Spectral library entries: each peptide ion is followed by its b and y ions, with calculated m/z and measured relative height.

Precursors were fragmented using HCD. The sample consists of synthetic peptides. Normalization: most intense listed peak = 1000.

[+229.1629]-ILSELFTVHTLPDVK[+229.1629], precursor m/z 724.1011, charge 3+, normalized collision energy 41
x: 343.254 | I: 200 | id: b1
x: 376.276 | I: 320 | id: y1
x: 456.338 | I: 150 | id: b2
x: 475.344 | I: 710 | id: y2
x: 543.370 | I: 110 | id: b3
x: 590.371 | I: 120 | id: y3
x: 635.374 | I: 40 | id: b9(2+)
x: 672.413 | I: 690 | id: b4
x: 685.898 | I: 30 | id: b10(2+)
x: 687.424 | I: 1000 | id: y4
x: 785.497 | I: 700 | id: b5
x: 800.508 | I: 200 | id: y5
x: 901.556 | I: 140 | id: y6
x: 932.565 | I: 350 | id: b6
x: 1033.613 | I: 320 | id: b7
x: 1038.615 | I: 40 | id: y7
x: 1132.682 | I: 60 | id: b8

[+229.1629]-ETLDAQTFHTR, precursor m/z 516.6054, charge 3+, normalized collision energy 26
x: 175.119 | I: 76 | id: y1
x: 207.116 | I: 87 | id: y3(2+)
x: 276.167 | I: 130 | id: y2
x: 280.651 | I: 109 | id: y4(2+)
x: 331.174 | I: 163 | id: y5(2+)
x: 359.213 | I: 22 | id: b1
x: 395.204 | I: 87 | id: y6(2+)
x: 413.226 | I: 315 | id: y3
x: 430.722 | I: 326 | id: y7(2+)
x: 460.260 | I: 174 | id: b2
x: 488.236 | I: 33 | id: y8(2+)
x: 560.294 | I: 413 | id: y4
x: 573.345 | I: 217 | id: b3
x: 636.825 | I: 65 | id: b9(2+)
x: 661.342 | I: 761 | id: y5
x: 687.349 | I: 76 | id: b10(2+)
x: 688.371 | I: 1000 | id: b4
x: 759.409 | I: 380 | id: b5
x: 789.400 | I: 130 | id: y6
x: 860.437 | I: 43 | id: y7
x: 887.467 | I: 152 | id: b6
x: 975.464 | I: 33 | id: y8
x: 988.515 | I: 65 | id: b7
x: 1135.583 | I: 43 | id: b8

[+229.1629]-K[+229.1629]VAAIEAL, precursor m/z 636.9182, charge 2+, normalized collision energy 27
x: 132.102 | I: 20 | id: y1
x: 203.139 | I: 40 | id: y2
x: 332.182 | I: 30 | id: y3
x: 414.789 | I: 100 | id: b4(2+)
x: 445.266 | I: 10 | id: y4
x: 471.331 | I: 350 | id: b5(2+)
x: 535.852 | I: 990 | id: b6(2+)
x: 571.371 | I: 1000 | id: b7(2+)
x: 587.428 | I: 20 | id: b1
x: 757.534 | I: 20 | id: b3
x: 828.571 | I: 40 | id: b4
x: 941.655 | I: 70 | id: b5
x: 1070.697 | I: 30 | id: b6

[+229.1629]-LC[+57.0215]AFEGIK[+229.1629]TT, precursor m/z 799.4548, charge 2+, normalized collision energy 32
x: 343.254 | I: 840 | id: b1
x: 503.285 | I: 400 | id: b2
x: 574.322 | I: 320 | id: b3
x: 578.371 | I: 400 | id: y3
x: 689.402 | I: 1000 | id: b8(2+)
x: 691.455 | I: 80 | id: y4
x: 721.390 | I: 290 | id: b4
x: 739.926 | I: 810 | id: b9(2+)
x: 748.477 | I: 500 | id: y5
x: 850.433 | I: 380 | id: b5
x: 877.519 | I: 180 | id: y6
x: 907.455 | I: 140 | id: b6
x: 1020.539 | I: 190 | id: b7
x: 1024.588 | I: 180 | id: y7
x: 1095.625 | I: 140 | id: y8
x: 1255.655 | I: 270 | id: y9

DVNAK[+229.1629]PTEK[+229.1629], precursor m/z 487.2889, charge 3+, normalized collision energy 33
x: 215.103 | I: 160 | id: b2
x: 329.146 | I: 120 | id: b3
x: 352.213 | I: 200 | id: y4(2+)
x: 376.276 | I: 170 | id: y1
x: 379.224 | I: 30 | id: b5(2+)
x: 400.183 | I: 60 | id: b4
x: 505.318 | I: 170 | id: y2
x: 530.842 | I: 120 | id: y5(2+)
x: 566.361 | I: 60 | id: y6(2+)
x: 606.366 | I: 130 | id: y3
x: 623.382 | I: 150 | id: y7(2+)
x: 703.419 | I: 1000 | id: y4
x: 757.441 | I: 130 | id: b5

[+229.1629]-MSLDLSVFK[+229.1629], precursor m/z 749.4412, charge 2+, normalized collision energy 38
x: 361.211 | I: 730 | id: b1
x: 376.276 | I: 860 | id: y1
x: 448.243 | I: 490 | id: b2
x: 523.344 | I: 690 | id: y2
x: 561.327 | I: 180 | id: b3
x: 622.413 | I: 200 | id: y3
x: 676.354 | I: 1000 | id: b4
x: 709.445 | I: 330 | id: y4
x: 789.438 | I: 230 | id: b5
x: 822.529 | I: 390 | id: y5
x: 876.470 | I: 310 | id: b6
x: 937.556 | I: 160 | id: y6
x: 975.538 | I: 140 | id: b7
x: 1050.640 | I: 70 | id: y7
x: 1122.607 | I: 80 | id: b8
x: 1137.672 | I: 160 | id: y8

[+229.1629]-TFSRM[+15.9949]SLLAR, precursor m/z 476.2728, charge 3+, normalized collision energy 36
x: 175.119 | I: 1000 | id: y1
x: 246.156 | I: 210 | id: y2
x: 331.218 | I: 250 | id: b1
x: 359.240 | I: 390 | id: y3
x: 361.213 | I: 310 | id: b4(2+)
x: 472.324 | I: 510 | id: y4
x: 478.286 | I: 350 | id: b2
x: 534.789 | I: 120 | id: b7(2+)
x: 559.356 | I: 900 | id: y5
x: 565.318 | I: 240 | id: b3
x: 591.331 | I: 90 | id: b8(2+)
x: 706.392 | I: 40 | id: y6

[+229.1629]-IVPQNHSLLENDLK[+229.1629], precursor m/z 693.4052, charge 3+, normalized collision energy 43
x: 343.254 | I: 450 | id: b1
x: 376.276 | I: 330 | id: y1
x: 442.323 | I: 1000 | id: b2
x: 459.772 | I: 230 | id: b6(2+)
x: 480.782 | I: 120 | id: y6(2+)
x: 489.360 | I: 480 | id: y2
x: 503.288 | I: 290 | id: b7(2+)
x: 537.324 | I: 50 | id: y7(2+)
x: 539.375 | I: 20 | id: b3
x: 559.830 | I: 30 | id: b8(2+)
x: 604.387 | I: 110 | id: y3
x: 667.434 | I: 290 | id: b4
x: 680.893 | I: 10 | id: b10(2+)
x: 718.430 | I: 170 | id: y4
x: 781.477 | I: 480 | id: b5
x: 847.472 | I: 160 | id: y5
x: 918.536 | I: 10 | id: b6
x: 960.556 | I: 120 | id: y6
x: 1005.568 | I: 10 | id: b7
x: 1073.640 | I: 60 | id: y7
x: 1160.672 | I: 50 | id: y8

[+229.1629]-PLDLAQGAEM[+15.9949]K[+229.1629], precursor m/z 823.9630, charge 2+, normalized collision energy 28
x: 376.276 | I: 150 | id: y1
x: 440.307 | I: 170 | id: b2
x: 523.311 | I: 80 | id: y2
x: 555.334 | I: 1000 | id: b3
x: 652.354 | I: 50 | id: y3
x: 668.418 | I: 210 | id: b4
x: 723.391 | I: 50 | id: y4
x: 739.455 | I: 230 | id: b5
x: 780.412 | I: 200 | id: y5
x: 867.514 | I: 220 | id: b6
x: 908.471 | I: 80 | id: y6
x: 924.535 | I: 60 | id: b7
x: 979.508 | I: 100 | id: y7
x: 995.572 | I: 60 | id: b8
x: 1092.592 | I: 260 | id: y8
x: 1124.615 | I: 120 | id: b9
x: 1207.619 | I: 80 | id: y9

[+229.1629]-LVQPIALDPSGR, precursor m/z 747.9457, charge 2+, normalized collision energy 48
x: 175.119 | I: 220 | id: y1
x: 232.140 | I: 60 | id: y2
x: 319.172 | I: 40 | id: y3
x: 343.254 | I: 580 | id: b1
x: 416.225 | I: 1000 | id: y4
x: 442.323 | I: 250 | id: b2
x: 570.381 | I: 170 | id: b3
x: 780.518 | I: 20 | id: b5

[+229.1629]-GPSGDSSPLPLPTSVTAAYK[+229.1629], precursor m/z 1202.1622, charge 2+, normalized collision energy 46
x: 287.192 | I: 480 | id: b1
x: 376.276 | I: 480 | id: y1
x: 384.244 | I: 40 | id: b2
x: 471.276 | I: 150 | id: b3
x: 528.298 | I: 120 | id: b4
x: 539.339 | I: 300 | id: y2
x: 610.376 | I: 160 | id: y3
x: 643.325 | I: 1000 | id: b5
x: 681.413 | I: 110 | id: y4
x: 730.357 | I: 250 | id: b6
x: 817.389 | I: 340 | id: b7
x: 914.442 | I: 70 | id: b8
x: 1010.544 | I: 20 | id: y18(2+)
x: 1027.526 | I: 150 | id: b9
x: 1069.609 | I: 20 | id: y8
x: 1166.662 | I: 30 | id: y9

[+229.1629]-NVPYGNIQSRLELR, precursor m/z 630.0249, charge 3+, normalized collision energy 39
x: 175.119 | I: 567 | id: y1
x: 288.203 | I: 900 | id: y2
x: 344.213 | I: 633 | id: b1
x: 417.246 | I: 67 | id: y3
x: 443.282 | I: 1000 | id: b2
x: 530.330 | I: 100 | id: y4
x: 674.870 | I: 33 | id: y11(2+)
x: 679.873 | I: 100 | id: b10(2+)
x: 703.398 | I: 133 | id: b4
x: 723.397 | I: 567 | id: y12(2+)
x: 760.419 | I: 167 | id: b5
x: 772.931 | I: 133 | id: y13(2+)
x: 800.936 | I: 467 | id: b12(2+)
x: 857.478 | I: 133 | id: b13(2+)
x: 874.462 | I: 233 | id: b6

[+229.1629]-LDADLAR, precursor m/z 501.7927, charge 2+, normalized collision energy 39
x: 175.119 | I: 580 | id: y1
x: 246.156 | I: 50 | id: y2
x: 343.254 | I: 90 | id: b1
x: 359.240 | I: 710 | id: y3
x: 458.281 | I: 280 | id: b2
x: 474.267 | I: 30 | id: y4
x: 529.318 | I: 100 | id: b3
x: 545.304 | I: 330 | id: y5
x: 644.345 | I: 1000 | id: b4
x: 660.331 | I: 110 | id: y6
x: 757.429 | I: 220 | id: b5
x: 828.466 | I: 100 | id: b6

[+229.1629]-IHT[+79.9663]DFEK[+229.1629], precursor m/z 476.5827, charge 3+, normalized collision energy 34
x: 240.660 | I: 210 | id: b2(2+)
x: 326.697 | I: 50 | id: y3(2+)
x: 331.167 | I: 70 | id: b3(2+)
x: 343.254 | I: 410 | id: b1
x: 376.276 | I: 890 | id: y1
x: 388.681 | I: 400 | id: b4(2+)
x: 462.215 | I: 20 | id: b5(2+)
x: 480.313 | I: 540 | id: b2
x: 505.318 | I: 1000 | id: y2
x: 543.247 | I: 20 | id: y6(2+)
x: 652.387 | I: 490 | id: y3
x: 767.414 | I: 170 | id: y4
x: 776.354 | I: 20 | id: b4